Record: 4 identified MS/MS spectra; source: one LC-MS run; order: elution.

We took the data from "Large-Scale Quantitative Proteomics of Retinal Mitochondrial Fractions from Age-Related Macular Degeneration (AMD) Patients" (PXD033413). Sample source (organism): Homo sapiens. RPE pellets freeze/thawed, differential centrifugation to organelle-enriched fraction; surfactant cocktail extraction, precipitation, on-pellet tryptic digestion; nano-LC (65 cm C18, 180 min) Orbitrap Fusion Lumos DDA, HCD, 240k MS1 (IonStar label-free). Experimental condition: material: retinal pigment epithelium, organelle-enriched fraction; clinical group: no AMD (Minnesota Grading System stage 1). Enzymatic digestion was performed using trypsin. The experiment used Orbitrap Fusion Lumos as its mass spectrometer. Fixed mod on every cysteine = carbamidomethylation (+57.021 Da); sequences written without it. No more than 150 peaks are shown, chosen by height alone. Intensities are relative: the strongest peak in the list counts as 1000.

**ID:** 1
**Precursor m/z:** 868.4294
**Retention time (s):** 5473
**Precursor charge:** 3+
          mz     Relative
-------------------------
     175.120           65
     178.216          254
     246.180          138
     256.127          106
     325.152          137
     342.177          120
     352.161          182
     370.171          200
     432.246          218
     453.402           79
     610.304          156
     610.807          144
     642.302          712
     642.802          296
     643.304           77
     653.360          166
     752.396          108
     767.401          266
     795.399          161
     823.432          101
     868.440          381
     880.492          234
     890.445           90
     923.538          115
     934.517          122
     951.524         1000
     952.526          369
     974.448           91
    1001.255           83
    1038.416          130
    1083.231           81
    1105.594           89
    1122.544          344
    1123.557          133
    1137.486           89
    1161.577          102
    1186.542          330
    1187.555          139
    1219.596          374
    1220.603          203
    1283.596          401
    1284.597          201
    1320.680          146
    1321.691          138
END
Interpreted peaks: 246.180 (y2) | 256.127 (internal PGT) | 370.171 (internal PGTN) | 432.246 (y4) | 610.304 (y11-CH4SO²⁺) | 610.807 (y11-CH4SO²⁺ iso1) | 642.302 (y11²⁺) | 642.802 (y11²⁺ iso1) | 643.304 (y11²⁺ iso2) | 653.360 (b6) | 767.401 (b7) | 795.399 (y7) | 880.492 (b8) | 951.524 (b9) | 952.526 (b9 iso1) | 1105.594 (b11) | 1122.544 (y10-CH4SO) | 1123.557 (y10-CH4SO iso1) | 1186.542 (y10) | 1187.555 (y10 iso1) | 1219.596 (y11-CH4SO) | 1220.603 (y11-CH4SO iso1) | 1283.596 (y11) | 1284.597 (y11 iso1) | 1320.680 (b13) | 1321.691 (b13 iso1)
Proposed peptides:
1. KPADLQNLAPGTNPPFM[+15.9949]TFDGEVK	0.90

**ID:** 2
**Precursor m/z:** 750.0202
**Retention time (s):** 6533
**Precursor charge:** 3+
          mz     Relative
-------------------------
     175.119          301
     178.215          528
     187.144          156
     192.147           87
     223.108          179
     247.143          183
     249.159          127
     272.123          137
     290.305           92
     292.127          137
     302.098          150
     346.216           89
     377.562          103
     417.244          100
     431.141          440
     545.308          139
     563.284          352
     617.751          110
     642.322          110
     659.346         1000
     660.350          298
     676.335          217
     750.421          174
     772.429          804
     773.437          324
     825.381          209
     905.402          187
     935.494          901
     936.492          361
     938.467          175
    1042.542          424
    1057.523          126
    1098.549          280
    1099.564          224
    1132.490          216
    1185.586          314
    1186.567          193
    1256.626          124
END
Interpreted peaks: 175.119 (y1) | 272.123 (b3) | 292.127 (internal YQ) | 417.244 (y3) | 545.308 (y4) | 642.322 (y5-NH3) | 659.346 (y5) | 660.350 (y5 iso1) | 676.335 (b6) | 772.429 (y6) | 773.437 (y6 iso1) | 905.402 (b8) | 935.494 (y7) | 936.492 (y7 iso1) | 1098.549 (y8) | 1132.490 (b11-H2O) | 1185.586 (y9) | 1256.626 (y10)
Proposed peptides:
1. AAEYQLNDSASYYLNQLER	0.99

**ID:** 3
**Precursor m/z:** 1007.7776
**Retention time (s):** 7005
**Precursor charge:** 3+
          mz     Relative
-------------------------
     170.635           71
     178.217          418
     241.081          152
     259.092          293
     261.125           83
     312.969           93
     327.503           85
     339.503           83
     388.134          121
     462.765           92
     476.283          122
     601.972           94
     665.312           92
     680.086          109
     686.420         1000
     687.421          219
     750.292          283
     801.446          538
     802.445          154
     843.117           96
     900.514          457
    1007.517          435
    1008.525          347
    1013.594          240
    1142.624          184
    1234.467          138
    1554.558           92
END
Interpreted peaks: 241.081 (internal EE-H2O) | 259.092 (internal EE) | 261.125 (b2) | 388.134 (internal EEE) | 476.283 (y4) | 686.420 (y6) | 687.421 (y6 iso1) | 750.292 (b7) | 801.446 (y7) | 802.445 (y7 iso1) | 900.514 (y8) | 1013.594 (y9) | 1142.624 (y10) | 1234.467 (b11)
Proposed peptides:
1. M[+15.9949]LTESGDPEEEEEEEEELVDPLTTVR	0.90

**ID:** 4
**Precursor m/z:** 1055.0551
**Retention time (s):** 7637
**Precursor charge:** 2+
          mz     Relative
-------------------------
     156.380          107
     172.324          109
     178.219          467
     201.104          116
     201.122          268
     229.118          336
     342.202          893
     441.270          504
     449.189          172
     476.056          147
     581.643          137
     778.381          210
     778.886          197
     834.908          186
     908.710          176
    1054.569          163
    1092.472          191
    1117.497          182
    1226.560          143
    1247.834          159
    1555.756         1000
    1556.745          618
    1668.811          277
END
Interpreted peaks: 201.122 (a2) | 229.118 (b2) | 342.202 (b3) | 441.270 (b4) | 778.381 (y15²⁺) | 778.886 (y15²⁺ iso1) | 1555.756 (y15)
Proposed peptides:
1. DILVLPLDLTDTGSHEAATK	0.90